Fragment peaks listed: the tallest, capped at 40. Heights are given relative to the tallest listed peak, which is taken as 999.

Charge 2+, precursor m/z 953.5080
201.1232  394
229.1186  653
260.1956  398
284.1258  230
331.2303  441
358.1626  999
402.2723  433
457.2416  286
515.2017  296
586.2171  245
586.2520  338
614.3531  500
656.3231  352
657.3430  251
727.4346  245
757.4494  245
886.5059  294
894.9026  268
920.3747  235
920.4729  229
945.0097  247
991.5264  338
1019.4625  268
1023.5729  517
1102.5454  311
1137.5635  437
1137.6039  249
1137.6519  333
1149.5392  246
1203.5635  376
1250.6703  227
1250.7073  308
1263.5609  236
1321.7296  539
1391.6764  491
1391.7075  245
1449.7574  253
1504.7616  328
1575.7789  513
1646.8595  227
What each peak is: {"201.1232": "a2", "229.1186": "b2", "260.1956": "y2", "331.2303": "y3", "358.1626": "b3", "402.2723": "y4", "656.3231": "b6", "757.4494": "y7", "886.5059": "y8", "945.0097": "prec-17^2+", "1023.5729": "y9", "1137.6039": "y10", "1149.5392": "b10", "1250.6703": "y11", "1321.7296": "y12", "1391.6764": "b12", "1449.7574": "y13", "1504.7616": "b13", "1575.7789": "b14"}
Best match: DLEVQALNHENQLAAIK
Conf.: near certain, 99%
PTMs: none
Theoretical neutral mass: 1904.9956 Da
Mass error: +3.1 ppm
Share of listed intensity explained: 56%
Bond coverage: 13 of 16
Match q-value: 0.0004
From protein: Myosin head (A0A0K0E2W2)
Residues: 1191-1207
Neutral mass: 1905.001 Da
Stretches of unproven order: D1-L2, N11-Q12, I16-K17

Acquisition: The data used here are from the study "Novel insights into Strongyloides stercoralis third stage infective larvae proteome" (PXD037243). This one is from Strongyloides stercoralis. 10,000 iL3 lysed in RapiGest/TEAB with sonication; reduced (TCEP), alkylated (iodoacetamide), trypsin-digested, C18 cleanup. Micro-LC (Halo C18) and nano-LC (PepMap C18) with TripleTOF 5600+ DDA; searched with ProteinPilot/Mascot against S. stercoralis UniProt. Sample details: material: infective third-stage larvae (iL3); time: 3 days agar plate culture; extract: RapiGest SF in TEAB lysate, tryptic digest. The peptides come from proteins digested with trypsin. Analysis was carried out on TripleTOF 5600.